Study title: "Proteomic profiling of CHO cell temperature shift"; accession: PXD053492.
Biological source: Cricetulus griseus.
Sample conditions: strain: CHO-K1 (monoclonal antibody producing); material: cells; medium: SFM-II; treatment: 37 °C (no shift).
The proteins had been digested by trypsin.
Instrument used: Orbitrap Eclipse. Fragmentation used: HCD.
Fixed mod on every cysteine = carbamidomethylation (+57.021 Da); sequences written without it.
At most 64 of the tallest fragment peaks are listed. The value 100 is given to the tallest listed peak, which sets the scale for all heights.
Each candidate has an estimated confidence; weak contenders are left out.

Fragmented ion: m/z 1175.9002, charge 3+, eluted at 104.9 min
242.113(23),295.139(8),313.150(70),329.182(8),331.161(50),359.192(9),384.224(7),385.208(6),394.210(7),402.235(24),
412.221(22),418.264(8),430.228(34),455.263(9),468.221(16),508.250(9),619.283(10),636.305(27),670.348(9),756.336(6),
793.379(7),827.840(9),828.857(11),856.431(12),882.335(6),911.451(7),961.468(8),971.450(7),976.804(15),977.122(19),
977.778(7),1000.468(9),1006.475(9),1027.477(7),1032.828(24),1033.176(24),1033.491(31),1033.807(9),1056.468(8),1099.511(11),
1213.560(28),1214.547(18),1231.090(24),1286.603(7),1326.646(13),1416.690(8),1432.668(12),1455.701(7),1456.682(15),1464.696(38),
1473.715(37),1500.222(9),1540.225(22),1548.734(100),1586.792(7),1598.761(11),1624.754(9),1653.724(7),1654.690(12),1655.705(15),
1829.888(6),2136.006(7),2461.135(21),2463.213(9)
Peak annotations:
- y4, 418.264
- y6 +HD, 670.348
- y7 +W, 856.431
- y9 +NE, 1099.511
- y10 +N, 1213.560
- y11 +I, 1326.646
- y12 +F, 1473.715
- y13 +I, 1586.792
- y17, 2136.006
- y20 +PEV, 2461.135
- y20++, 1231.090
- y24++, 1464.696
- y25++ +A, 1500.222
- y26++ +P, 1548.734
- b4, 331.161
- b5 +V, 430.228
- y12-H2O, 1455.701
- y12-NH3, 1456.682
- y21-NH3++, 1286.603
- y26-NH3++, 1540.225
- y28-H2O++, 1624.754
- b3-H2O, 242.113
- b4-H2O, 313.150
- b5-H2O, 412.221
- a5, 402.235
- internal-TSAV, 359.192
- internal-PNQQ, 468.221
- internal-PAPNQ, 508.250
- internal-PAPNQQ, 636.305
Best match: ATSAVPAPNQQPEVFCNQIFINNEWHDAISK (0.90)
Mods: only the fixed ones
Formula: C156H233N43O49S
Calculated mass: 3524.6783 Da
Precursor error: +0.1 ppm
Explained intensity: 64%
Backbone bonds with an ion: 14 of 30
Protein: aldehyde dehydrogenase (NAD(+)) (Aldh2, A0A3L7HPN8)
Measured neutral mass: 3524.679 Da
Peptide ends: one end was not made by the enzyme
Residues whose order the peaks leave open: A1-A4, P8-Q11, P12-V14, F15-Q18, N23-E24, H26-D27, A28-K31